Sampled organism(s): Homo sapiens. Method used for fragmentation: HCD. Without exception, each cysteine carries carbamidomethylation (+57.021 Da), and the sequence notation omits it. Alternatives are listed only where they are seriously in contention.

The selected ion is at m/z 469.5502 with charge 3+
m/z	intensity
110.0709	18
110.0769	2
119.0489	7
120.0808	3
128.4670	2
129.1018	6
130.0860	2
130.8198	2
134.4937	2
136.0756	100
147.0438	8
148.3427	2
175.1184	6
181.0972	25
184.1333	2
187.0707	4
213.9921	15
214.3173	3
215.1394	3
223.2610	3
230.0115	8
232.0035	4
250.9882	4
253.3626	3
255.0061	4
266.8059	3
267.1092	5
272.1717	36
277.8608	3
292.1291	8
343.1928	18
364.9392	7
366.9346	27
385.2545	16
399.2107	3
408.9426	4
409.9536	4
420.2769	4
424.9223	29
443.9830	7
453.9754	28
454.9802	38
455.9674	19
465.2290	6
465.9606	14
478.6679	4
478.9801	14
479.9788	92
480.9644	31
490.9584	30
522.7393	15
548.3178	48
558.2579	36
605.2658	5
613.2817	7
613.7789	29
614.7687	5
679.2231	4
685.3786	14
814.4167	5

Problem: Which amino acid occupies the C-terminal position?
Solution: Arginine, symbol R.

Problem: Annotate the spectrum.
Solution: 175.1184 [y1 +R], 272.1717 [y2 +P], 385.2545 [y3 +I], 548.3178 [y4 +Y], 685.3786 [y5 +H], 343.1928 [y5²⁺], 814.4167 [y6 +E], 465.2290 [y7²⁺ +D], 522.7393 [y8²⁺ +D], 558.2579 [y9²⁺ +A], 292.1291 [b2 +YQ], 613.2817 [y10-H2O²⁺], 613.7789 [y10-NH3²⁺], 187.0707 [internal AD], 267.1092 [internal EH], 110.0709 [Imm-H], 136.0756 [Imm-Y]

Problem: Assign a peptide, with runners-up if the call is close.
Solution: {"YQADDEHYIPR": "99%"}

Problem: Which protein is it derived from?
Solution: Tubulin gamma-2 chain (TUBG2, Q9NRH3), residues 53 to 63; number of other genes with the same peptide: 1.

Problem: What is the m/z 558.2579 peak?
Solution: The identity of the m/z 558.2579 peak is y9²⁺: the last 9 residues (ADDEHYIPR), charge 2+.

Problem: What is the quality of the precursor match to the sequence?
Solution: Since the calculated m/z is 469.5494, the error works out to +1.8 ppm.

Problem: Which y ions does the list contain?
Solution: y1, y2, y3, y4, y5, y6, y7, y8 and y9.